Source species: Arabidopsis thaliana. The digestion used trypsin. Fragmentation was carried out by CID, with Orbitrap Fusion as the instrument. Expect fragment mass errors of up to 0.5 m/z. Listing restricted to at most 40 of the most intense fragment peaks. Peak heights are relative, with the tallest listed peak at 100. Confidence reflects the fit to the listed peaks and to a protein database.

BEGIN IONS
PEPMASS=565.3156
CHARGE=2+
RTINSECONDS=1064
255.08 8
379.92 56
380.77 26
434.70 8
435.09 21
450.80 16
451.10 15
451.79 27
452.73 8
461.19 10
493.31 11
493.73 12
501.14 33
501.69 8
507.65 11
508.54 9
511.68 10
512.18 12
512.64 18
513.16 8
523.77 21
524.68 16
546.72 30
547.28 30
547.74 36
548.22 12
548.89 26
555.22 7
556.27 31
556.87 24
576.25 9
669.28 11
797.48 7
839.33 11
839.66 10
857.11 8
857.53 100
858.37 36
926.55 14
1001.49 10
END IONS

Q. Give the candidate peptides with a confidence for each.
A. SGKPALDKEGK [near certain, 99%]

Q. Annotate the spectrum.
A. 255.08 b3-H2O, 461.19 y4, 493.31 y9++, 556.27 prec-H2O++, 576.25 y5, 669.28 b7, 797.48 b8, 857.53 y8, 858.37 y8 13C, 926.55 b9

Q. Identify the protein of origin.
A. 2,3-bisphosphoglycerate-independent phosphoglycerate mutase 1 (PGM1, O04499), residues 483 to 493.